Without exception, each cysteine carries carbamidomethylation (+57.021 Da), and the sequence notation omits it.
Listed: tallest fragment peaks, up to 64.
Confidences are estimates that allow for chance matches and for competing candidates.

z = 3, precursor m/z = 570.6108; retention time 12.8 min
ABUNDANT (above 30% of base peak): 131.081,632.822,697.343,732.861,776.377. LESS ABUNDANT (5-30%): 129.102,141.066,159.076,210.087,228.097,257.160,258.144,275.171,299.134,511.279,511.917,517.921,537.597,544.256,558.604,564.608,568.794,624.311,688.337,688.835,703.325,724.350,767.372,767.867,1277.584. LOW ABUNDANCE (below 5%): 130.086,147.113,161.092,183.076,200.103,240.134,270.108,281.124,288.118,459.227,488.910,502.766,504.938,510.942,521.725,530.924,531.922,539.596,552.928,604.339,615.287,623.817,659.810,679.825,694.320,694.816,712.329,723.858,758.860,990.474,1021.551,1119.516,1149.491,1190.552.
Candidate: GTSAEQDNRFSNKQK 99%
Modified residues: none
Elemental formula: C69H112N24O27
Error: -1.3 ppm
Cleavages seen: 9 of 14
Neutral mass: 1708.811 Da
Stretches of unproven order: G1-T2, N8-F10, S11-K13
Labelled peaks: 129.102: y1-H2O; 130.086: y1-NH3; 131.081: a2; 141.066: b2-H2O; 147.113: y1; 159.076: b2; 228.097: b3-H2O; 257.160: y2-H2O; 258.144: y2-NH3; 270.108: internal-SAE-H2O; 275.171: y2; 288.118: internal-SAE; 299.134: b4-H2O; 488.910: y12³⁺; 502.766: y8-NH3²⁺; 511.279: y8²⁺; 517.921: y13³⁺; 564.608: precursor-H2O³⁺; 568.794: y9²⁺; 604.339: y5; 623.817: y10-H2O²⁺; 624.311: y10-NH3²⁺; 632.822: y10²⁺; 688.337: y11-H2O²⁺; 688.835: y11-NH3²⁺; 697.343: y11²⁺; 723.858: y12-H2O²⁺; 724.350: y12-NH3²⁺; 732.861: y12²⁺; 767.372: y13-H2O²⁺; 767.867: y13-NH3²⁺; 776.377: y13²⁺; 1021.551: y8

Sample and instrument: Sampled organism(s): Homo sapiens. Digestion protease: trypsin. The fragments were produced by HCD.